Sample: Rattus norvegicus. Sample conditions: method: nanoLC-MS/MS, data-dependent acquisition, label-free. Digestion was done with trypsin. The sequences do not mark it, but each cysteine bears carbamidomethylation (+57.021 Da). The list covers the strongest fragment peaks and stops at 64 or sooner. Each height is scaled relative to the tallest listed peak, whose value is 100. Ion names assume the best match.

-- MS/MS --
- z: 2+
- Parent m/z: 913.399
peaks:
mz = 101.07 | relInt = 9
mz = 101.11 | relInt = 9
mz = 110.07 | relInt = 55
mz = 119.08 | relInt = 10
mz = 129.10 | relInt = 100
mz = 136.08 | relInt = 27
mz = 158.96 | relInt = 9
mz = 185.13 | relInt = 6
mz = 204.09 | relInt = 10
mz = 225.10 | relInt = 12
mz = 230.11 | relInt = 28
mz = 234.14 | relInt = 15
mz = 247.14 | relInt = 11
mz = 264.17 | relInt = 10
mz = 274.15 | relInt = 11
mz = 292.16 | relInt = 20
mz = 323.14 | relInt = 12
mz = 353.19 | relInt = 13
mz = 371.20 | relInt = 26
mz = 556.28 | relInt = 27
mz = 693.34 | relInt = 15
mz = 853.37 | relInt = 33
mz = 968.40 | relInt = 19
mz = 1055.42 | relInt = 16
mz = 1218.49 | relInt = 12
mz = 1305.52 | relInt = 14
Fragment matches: 234.14: y2 +SK | 371.20: y3 +H | 556.28: y5 +GQ | 693.34: y6 +H | 853.37: y7 +C | 968.40: y8 +N[Deamidated] | 1055.42: y9 +S | 1218.49: y10 +Y | 1305.52: y11 +S | 292.16: b2 +KY | 129.10: y1-H2O | 353.19: y3-H2O | 274.15: b2-H2O | 101.11: a1 | 264.17: a2 | 225.10: int. HS | 230.11: int. TQ | 323.14: int. HGQ | 101.07: imm(Q) | 110.07: imm(H) | 136.08: imm(Y)
Matches:
#1 KYTQSYSN[Deamidated]CHGQHSK, 99%
Elemental formula: C76H112N24O27S | Calculated monoisotopic mass: 1824.7849 Da | Explained intensity: 91% | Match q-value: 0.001